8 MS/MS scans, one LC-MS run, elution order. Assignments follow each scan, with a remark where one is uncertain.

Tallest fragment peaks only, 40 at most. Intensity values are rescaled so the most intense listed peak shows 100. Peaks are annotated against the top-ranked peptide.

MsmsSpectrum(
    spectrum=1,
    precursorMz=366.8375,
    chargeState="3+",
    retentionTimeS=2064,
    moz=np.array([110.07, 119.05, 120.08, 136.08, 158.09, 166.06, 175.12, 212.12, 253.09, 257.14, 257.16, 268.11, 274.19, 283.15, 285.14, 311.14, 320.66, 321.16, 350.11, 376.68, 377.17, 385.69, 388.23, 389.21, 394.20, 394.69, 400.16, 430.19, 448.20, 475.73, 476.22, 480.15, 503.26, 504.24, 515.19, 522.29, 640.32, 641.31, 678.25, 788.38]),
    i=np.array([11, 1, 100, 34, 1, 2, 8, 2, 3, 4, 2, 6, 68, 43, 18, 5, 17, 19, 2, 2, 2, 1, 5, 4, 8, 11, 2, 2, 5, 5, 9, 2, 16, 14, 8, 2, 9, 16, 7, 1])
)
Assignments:
175.12 y1
274.19 y2
389.21 y3
504.24 y4
641.31 y5
321.16 y5++
788.38 y6
394.69 y6++
476.22 y7++
311.14 b2
158.09 y1-NH3
257.16 y2-NH3
385.69 y6-H2O++
283.15 a2
253.09 internal HD
257.14 internal FH-CO
285.14 internal FH
400.16 internal FHD
448.20 internal YFH
515.19 internal FHDN[+0.9840]
110.07 imm H
120.08 imm F
136.08 imm Y
Plausible peptides: {"FYFHDN[+0.9840]VR": 0.99}
Formula: C52H67N13O14
Mass error: -2.2 ppm
Matched intensity: 81%
Order taken from the database: none

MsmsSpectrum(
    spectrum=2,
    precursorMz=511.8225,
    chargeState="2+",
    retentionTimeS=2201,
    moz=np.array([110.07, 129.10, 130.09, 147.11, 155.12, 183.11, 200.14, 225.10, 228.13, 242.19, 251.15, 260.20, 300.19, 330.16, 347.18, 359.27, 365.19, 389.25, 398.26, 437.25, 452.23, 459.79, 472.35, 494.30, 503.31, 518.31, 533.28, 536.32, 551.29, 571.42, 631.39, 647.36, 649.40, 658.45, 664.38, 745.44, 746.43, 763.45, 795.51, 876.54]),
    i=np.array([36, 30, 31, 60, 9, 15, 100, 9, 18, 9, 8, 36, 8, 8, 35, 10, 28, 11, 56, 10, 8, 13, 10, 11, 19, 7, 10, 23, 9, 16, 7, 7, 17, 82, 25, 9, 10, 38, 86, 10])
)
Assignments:
147.11 y1
260.20 y2
359.27 y3
472.35 y4
571.42 y5
658.45 y6
795.51 y7
398.26 y7++
228.13 b2
365.19 b3
452.23 b4
551.29 b5
664.38 b6
763.45 b7
876.54 b8
129.10 y1-H2O
130.09 y1-NH3
242.19 y2-H2O
389.25 y7-H2O++
347.18 b3-H2O
533.28 b5-H2O
647.36 b6-NH3
745.44 b7-H2O
200.14 a2
503.31 parent-NH3++
225.10 internal HS
251.15 internal LH
300.19 internal SVL
437.25 internal LHSV
110.07 imm H
Plausible peptides: {"NLHSVLVIK": 0.99}
Formula: C47H83N13O12
Mass error: +2.0 ppm
Matched intensity: 87%
Order taken from the database: N1-L2

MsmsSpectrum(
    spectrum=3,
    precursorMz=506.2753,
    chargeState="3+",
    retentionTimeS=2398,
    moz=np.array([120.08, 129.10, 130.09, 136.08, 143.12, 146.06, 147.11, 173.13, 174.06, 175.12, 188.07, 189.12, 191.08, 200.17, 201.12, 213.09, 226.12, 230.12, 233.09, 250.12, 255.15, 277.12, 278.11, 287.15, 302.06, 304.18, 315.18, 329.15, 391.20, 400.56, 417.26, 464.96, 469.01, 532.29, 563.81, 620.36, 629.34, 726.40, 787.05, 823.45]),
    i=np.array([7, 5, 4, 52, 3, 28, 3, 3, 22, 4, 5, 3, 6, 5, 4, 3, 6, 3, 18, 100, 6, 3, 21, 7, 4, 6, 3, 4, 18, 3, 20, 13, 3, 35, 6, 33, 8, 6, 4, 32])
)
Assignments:
175.12 y1
532.29 y4
629.34 y5
315.18 y5++
726.40 y6
823.45 y7
563.81 y9++
620.36 y10++
278.11 b2
391.20 b3
255.15 y2-NH3
250.12 a2
304.18 internal FR
417.26 internal LFR
120.08 imm F
136.08 imm Y
Plausible peptides: {"NYLFRPPPPYPR": 0.99}
Formula: C74H105N19O16
Mass error: +3.6 ppm
Matched intensity: 69%
Order taken from the database: N1-Y2, F4-R5, P9-P11

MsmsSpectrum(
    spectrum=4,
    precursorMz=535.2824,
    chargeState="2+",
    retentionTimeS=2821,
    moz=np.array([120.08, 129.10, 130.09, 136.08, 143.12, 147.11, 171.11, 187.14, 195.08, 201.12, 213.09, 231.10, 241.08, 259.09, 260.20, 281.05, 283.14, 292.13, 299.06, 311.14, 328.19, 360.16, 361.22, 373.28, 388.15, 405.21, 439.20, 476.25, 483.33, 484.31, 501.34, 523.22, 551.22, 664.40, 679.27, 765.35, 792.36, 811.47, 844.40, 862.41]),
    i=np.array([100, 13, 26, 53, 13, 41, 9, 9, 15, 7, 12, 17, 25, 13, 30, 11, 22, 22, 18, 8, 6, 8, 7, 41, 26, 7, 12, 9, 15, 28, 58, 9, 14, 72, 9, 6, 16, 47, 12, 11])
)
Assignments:
147.11 y1
260.20 y2
373.28 y3
501.34 y4
664.40 y5
811.47 y6
259.09 b2
129.10 y1-H2O
130.09 y1-NH3
483.33 y4-H2O
484.31 y4-NH3
241.08 b2-H2O
388.15 b3-H2O
551.22 b4-H2O
679.27 b5-H2O
792.36 b6-H2O
231.10 a2
283.14 internal FY-CO
292.13 internal YQ
311.14 internal FY
405.21 internal YQL
439.20 internal FYQ
120.08 imm F
136.08 imm Y
Plausible peptides: {"Q[+0.9840]EFYQLLK": 0.99}
Formula: C51H76N10O15
Mass error: +1.0 ppm
Matched intensity: 81%
Order taken from the database: Q1-E2

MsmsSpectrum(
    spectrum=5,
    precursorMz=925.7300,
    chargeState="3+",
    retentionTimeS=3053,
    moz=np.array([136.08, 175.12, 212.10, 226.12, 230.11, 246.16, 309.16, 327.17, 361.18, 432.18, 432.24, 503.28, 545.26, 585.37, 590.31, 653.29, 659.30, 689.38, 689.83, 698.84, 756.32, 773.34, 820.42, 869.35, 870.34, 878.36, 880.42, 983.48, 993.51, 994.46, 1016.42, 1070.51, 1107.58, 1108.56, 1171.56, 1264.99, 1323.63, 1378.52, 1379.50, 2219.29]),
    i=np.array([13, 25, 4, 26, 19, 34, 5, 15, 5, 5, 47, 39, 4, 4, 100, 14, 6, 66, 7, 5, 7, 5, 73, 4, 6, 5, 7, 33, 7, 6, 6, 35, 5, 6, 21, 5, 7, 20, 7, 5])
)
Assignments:
175.12 y1
246.16 y2
432.24 y3
503.28 y4
590.31 y5
689.38 y6
820.42 y7
983.48 y8
1070.51 y9
1171.56 y10
698.84 y12++
230.11 b2
432.18 b4
545.26 b5
659.30 b6
773.34 b7
1378.52 b12
689.83 y12-H2O++
212.10 b2-H2O
756.32 b7-NH3
1016.42 b9-NH3
226.12 internal PQ
309.16 internal PQT-H2O
327.17 internal PQT
136.08 imm Y
Plausible peptides: {"TQSDLNNMEDDDPQTSYMVSAWAR isolated at M+1": 0.90}
Formula: C114H172N32O45S2
Matched intensity: 87%
Order taken from the database: T1-Q2, S3-D4, M8-D12, P13-Q14

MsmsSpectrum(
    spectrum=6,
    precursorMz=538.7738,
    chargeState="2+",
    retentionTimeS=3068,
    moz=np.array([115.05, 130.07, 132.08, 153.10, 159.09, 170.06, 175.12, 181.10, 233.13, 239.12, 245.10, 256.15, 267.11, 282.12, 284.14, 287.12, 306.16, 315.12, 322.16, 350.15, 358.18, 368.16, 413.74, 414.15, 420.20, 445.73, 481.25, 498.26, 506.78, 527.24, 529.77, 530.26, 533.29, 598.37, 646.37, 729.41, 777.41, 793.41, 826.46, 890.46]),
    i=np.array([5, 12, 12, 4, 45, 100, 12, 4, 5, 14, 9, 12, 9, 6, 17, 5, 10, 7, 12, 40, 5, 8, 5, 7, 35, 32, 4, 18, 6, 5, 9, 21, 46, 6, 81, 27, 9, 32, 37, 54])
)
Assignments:
175.12 y1
306.16 y2
420.20 y3
533.29 y4
646.37 y5
793.41 y6
890.46 y7
445.73 y7++
284.14 b2
729.41 y6-CH4SO
826.46 y7-CH4SO
413.74 y7-CH4SO++
256.15 a2
506.78 parent-CH4SO++
529.77 parent-H2O++
530.26 parent-NH3++
245.10 internal PM[+15.9949]
358.18 internal PM[+15.9949]L
159.09 imm W
Plausible peptides: {"WPM[+15.9949]LLNMR": 0.99}
Formula: C48H77N13O11S2
Mass error: +2.2 ppm
Matched intensity: 63%
Order taken from the database: none

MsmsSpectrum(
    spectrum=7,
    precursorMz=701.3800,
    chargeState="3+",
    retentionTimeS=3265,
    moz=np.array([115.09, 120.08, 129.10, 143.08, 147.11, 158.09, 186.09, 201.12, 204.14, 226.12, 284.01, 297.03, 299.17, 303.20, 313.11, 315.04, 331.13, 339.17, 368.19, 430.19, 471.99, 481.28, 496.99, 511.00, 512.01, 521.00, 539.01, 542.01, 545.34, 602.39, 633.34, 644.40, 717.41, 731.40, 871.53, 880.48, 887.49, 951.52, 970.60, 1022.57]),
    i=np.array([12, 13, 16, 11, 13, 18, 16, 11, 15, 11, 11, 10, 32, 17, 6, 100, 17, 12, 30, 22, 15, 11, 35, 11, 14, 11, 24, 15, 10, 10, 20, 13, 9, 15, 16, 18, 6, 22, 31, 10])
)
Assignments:
147.11 y1
204.14 y2
303.20 y3
602.39 y6
717.41 y7
880.48 y8
1022.57 y10
186.09 b2
299.17 b3
951.52 b9
129.10 y1-H2O
368.19 b4-H2O
481.28 b5-H2O
158.09 a2
Plausible peptides: {"NAISLPQLNQAAYDSLVVGK isolated at M+1": 0.50, "NAISLPQLN[+0.9840]QAAYDSLVVGK": 0.15, "NAISLPQ[+0.9840]LNQAAYDSLVVGK": 0.10, "NAISLPQLNQ[+0.9840]AAYDSLVVGK": 0.10}

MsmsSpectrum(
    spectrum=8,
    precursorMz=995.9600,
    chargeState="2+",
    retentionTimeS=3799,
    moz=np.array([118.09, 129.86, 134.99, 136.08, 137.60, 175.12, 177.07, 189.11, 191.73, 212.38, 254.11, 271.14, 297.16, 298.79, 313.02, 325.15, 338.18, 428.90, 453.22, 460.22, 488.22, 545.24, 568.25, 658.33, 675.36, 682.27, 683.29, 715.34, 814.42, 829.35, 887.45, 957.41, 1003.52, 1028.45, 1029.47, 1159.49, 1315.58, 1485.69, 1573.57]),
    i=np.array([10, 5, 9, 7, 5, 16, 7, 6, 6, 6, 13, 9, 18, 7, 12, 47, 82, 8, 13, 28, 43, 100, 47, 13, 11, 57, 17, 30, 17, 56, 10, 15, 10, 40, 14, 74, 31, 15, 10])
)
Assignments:
175.12 y1
338.18 y2
453.22 y3
568.25 y4
682.27 y6
829.35 y7
957.41 y8
1028.45 y9
1159.49 y10
1315.58 y12
1485.69 y14
271.14 b3
675.36 b7
254.11 b3-NH3
325.15 b4-NH3
488.22 b5-NH3
545.24 b6-NH3
658.33 b7-NH3
715.34 b8-NH3
814.42 b9-NH3
136.08 imm Y
Plausible peptides: {"QAAAYGLGVMAQFGGDDYR isolated at M+1": 0.90}
Formula: C87H128N24O28S
Matched intensity: 80%
Order taken from the database: Q1-A3, A4-Y5, G6-L7, G8-V9

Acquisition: The analysed material came from Homo sapiens. Digested with trypsin. Fragmented using HCD.